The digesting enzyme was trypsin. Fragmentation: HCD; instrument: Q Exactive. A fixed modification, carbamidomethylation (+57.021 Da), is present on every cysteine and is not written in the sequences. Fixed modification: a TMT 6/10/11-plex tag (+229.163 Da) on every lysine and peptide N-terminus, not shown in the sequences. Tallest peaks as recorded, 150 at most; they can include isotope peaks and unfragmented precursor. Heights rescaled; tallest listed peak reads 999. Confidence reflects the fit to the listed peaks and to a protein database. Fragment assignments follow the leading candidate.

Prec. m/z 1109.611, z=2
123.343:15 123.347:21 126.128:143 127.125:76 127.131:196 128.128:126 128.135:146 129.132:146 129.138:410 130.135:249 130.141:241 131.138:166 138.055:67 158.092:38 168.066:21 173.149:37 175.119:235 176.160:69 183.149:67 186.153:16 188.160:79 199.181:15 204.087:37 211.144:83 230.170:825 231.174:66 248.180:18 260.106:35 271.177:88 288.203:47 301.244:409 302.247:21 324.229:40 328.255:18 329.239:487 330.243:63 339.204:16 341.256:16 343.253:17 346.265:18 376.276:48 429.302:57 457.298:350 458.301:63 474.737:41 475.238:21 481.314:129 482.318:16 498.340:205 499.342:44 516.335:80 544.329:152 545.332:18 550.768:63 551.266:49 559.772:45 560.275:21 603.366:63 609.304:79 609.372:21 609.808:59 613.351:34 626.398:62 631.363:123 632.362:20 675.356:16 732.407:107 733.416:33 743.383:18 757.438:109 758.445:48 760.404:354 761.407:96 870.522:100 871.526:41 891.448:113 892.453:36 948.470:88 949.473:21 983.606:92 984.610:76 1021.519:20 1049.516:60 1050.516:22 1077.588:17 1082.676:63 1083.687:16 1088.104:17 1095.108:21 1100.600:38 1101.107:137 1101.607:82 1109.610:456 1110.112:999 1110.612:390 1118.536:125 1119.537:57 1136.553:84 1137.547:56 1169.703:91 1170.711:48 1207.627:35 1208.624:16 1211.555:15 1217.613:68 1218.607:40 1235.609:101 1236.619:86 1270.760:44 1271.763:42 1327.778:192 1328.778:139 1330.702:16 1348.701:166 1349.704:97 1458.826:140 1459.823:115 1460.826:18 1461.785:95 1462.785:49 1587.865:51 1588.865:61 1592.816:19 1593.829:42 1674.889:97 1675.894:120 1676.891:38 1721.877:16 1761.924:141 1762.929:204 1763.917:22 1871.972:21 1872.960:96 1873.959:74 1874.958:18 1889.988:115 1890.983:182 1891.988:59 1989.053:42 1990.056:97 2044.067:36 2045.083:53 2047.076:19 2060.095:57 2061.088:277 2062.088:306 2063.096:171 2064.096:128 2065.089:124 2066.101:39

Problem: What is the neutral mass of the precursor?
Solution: Applying (m/z − 1.00728) × 2 yields 2217.207 Da.

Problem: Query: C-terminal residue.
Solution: Arginine [R].

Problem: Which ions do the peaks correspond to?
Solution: y1+ = 175.119; y2+ = 288.203; y4+ = 498.340; y5+ = 626.398; y6+ = 757.438; y7+ = 870.522; y8+ = 983.606; y9+ = 1082.676; y10+ = 1169.703; y11+ = 1270.760; y12+ = 1327.778; y13+ = 1458.826; y14+ = 1587.865; y15+ = 1674.889; y16+ = 1761.924; y17+ = 1889.988; b1+ = 329.239; b2+ = 457.298; b3+ = 544.329; b4+ = 631.363; b5+ = 760.404; b6+ = 891.448; b7+ = 948.470; b8+ = 1049.516; b9+ = 1136.553; b10+ = 1235.609; b11+ = 1348.701; b12+ = 1461.785; b13+ = 1592.816; y1-NH3+ = 158.092; y2-NH3+ = 271.177; y4-NH3+ = 481.314; y5-NH3+ = 609.372; y17-H2O+ = 1871.972; y17-NH3+ = 1872.960; b4-H2O+ = 613.351; b5-NH3+ = 743.383; b9-H2O+ = 1118.536; b10-H2O+ = 1217.613; b11-H2O+ = 1330.702; a1+ = 301.244; a2+ = 429.302; a3+ = 516.335; a4+ = 603.366; a5+ = 732.407; a8+ = 1021.519; a10+ = 1207.627; prec-H2O++ = 1100.600; prec-NH3++ = 1101.107; prec++ = 1109.610; int. PI-CO = 183.149; int. PI = 211.144; int. MQ = 260.106; int. PIL = 324.229; int. QPI = 339.204; tag ion = 230.170; reporter ion = 126.128; reporter ion = 127.125; reporter ion = 127.131; reporter ion = 128.128; reporter ion = 128.135; reporter ion = 129.132; reporter ion = 129.138; reporter ion = 130.135; reporter ion = 130.141; reporter ion = 131.138; tag ion isotope = 231.174; a1+ isotope = 302.247; b1+ isotope = 330.243; b2+ isotope = 458.301; y4-NH3+ isotope = 482.318; y4+ isotope = 499.342; b3+ isotope = 545.332; b4+ isotope = 632.362; a5+ isotope = 733.416; y6+ isotope = 758.445; b5+ isotope = 761.407; y7+ isotope = 871.526; b6+ isotope = 892.453; b7+ isotope = 949.473; y8+ isotope = 984.610; b8+ isotope = 1050.516; y9+ isotope = 1083.687; prec-NH3++ isotope = 1101.607; prec++ isotope = 1110.112; prec++ 2nd isotope = 1110.612; b9-H2O+ isotope = 1119.537; y10+ isotope = 1170.711; a10+ isotope = 1208.624; b10-H2O+ isotope = 1218.607; b10+ isotope = 1236.619; y11+ isotope = 1271.763; y12+ isotope = 1328.778; b11+ isotope = 1349.704; y13+ isotope = 1459.823; y13+ 2nd isotope = 1460.826; b12+ isotope = 1462.785; y14+ isotope = 1588.865; y15+ isotope = 1675.894; y15+ 2nd isotope = 1676.891; y16+ isotope = 1762.929; y16+ 2nd isotope = 1763.917; y17-NH3+ isotope = 1873.959; y17-NH3+ 2nd isotope = 1874.958; y17+ isotope = 1890.983; y17+ 2nd isotope = 1891.988

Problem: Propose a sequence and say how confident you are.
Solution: VQSSEMGTSVLIMQPILR, probability 0.99

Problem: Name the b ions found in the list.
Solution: b1, b2, b3, b4, b5, b6, b7, b8, b9, b10, b11, b12 and b13.